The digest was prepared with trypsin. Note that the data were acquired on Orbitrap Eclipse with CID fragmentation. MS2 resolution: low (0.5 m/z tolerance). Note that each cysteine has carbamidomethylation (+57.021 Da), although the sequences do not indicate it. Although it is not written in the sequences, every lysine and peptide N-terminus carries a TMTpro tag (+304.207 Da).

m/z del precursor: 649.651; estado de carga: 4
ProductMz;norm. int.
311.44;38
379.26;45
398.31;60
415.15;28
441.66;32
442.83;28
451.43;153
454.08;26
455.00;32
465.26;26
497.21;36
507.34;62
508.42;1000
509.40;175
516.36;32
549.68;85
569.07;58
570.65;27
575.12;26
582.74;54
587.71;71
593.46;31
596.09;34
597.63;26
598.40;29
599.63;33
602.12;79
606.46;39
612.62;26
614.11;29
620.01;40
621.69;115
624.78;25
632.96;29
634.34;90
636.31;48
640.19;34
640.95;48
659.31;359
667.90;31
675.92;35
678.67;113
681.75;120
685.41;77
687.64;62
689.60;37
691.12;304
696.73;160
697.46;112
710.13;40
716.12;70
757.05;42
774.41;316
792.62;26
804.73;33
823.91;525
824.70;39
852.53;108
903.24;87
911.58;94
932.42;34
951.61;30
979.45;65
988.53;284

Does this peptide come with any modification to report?
Modifications to report: none.

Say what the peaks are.
y1 +K = 451.43, y2 +G = 508.42, y3 +I = 621.69, y4 +G = 678.67, y5 +N = 792.62, b12(2+) = 774.41, b13(2+) +V = 823.91, b14(2+) +G = 852.53, b17(2+) +TNG = 988.53, y2 13C = 509.40

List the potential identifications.
1. LPIPRPGEVLGLVGTNGIGK, probability 0.99